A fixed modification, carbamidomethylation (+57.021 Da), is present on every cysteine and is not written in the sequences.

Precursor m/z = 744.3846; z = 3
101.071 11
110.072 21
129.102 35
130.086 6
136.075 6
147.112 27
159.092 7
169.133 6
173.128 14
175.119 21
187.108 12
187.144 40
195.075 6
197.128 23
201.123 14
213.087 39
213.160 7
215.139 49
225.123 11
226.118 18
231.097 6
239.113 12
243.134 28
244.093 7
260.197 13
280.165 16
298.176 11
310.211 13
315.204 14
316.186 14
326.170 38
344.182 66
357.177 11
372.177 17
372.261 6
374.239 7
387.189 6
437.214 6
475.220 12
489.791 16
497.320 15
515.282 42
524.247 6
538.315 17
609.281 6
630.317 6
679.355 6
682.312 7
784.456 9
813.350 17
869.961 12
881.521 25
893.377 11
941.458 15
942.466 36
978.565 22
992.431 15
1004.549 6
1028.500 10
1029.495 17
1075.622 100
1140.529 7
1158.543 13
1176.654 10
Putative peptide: (+42.01)-STIMASSPTHTPPPSTVPRPK
How sure: 99%
Modified residues: acetylation on the N-terminus
Formula: C97H159N27O31S
Monoisotopic mass: 2230.1416 Da
Explained intensity: 61%
Cleavages seen: 10 of 20
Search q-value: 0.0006
Peak labels:
101.071 11 ?
110.072 21 H immonium
129.102 35 y1-H2O
130.086 6 y1-NH3
136.075 6 ?
147.112 27 y1
159.092 7 ?
169.133 6 internal VP-CO
173.128 14 internal TV-CO
175.119 21 ?
187.108 12 ?
187.144 40 internal TI-CO
195.075 6 ?
197.128 23 internal VP
201.123 14 internal TV
213.087 39 b2-H2O
213.160 7 ?
215.139 49 internal TI
225.123 11 ?
226.118 18 ?
231.097 6 b2
239.113 12 internal TH
243.134 28 ?
244.093 7 ?
260.197 13 ?
280.165 16 internal TVP-H2O
298.176 11 internal TVP
310.211 13 ?
315.204 14 ?
316.186 14 a3
326.170 38 b3-H2O
344.182 66 b3
357.177 11 ?
372.177 17 ?
372.261 6 ?
374.239 7 ?
387.189 6 ?
437.214 6 internal PTHT
475.220 12 b4
489.791 16 y9++
497.320 15 y4
515.282 42 ?
524.247 6 ?
538.315 17 y10++
609.281 6 ?
630.317 6 ?
679.355 6 ?
682.312 7 ?
784.456 9 y7
813.350 17 ?
869.961 12 y17-H2O++
881.521 25 y8
893.377 11 ?
941.458 15 ?
942.466 36 ?
978.565 22 y9
992.431 15 ?
1004.549 6 ?
1028.500 10 ?
1029.495 17 ?
1075.622 100 y10
1140.529 7 ?
1158.543 13 ?
1176.654 10 y11

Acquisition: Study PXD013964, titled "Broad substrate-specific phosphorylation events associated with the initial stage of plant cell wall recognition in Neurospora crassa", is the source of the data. The material is from Neurospora crassa. Experimental condition: strain: FGSC 2489; genotype: wild type; medium: Vogel's salts, pre-grown on 2% sucrose; treatment: glucomannodextrins; dose: 2 mM; time: 2 minute. Proteins were proteolysed with trypsin. The experiment used Q Exactive as its mass spectrometer.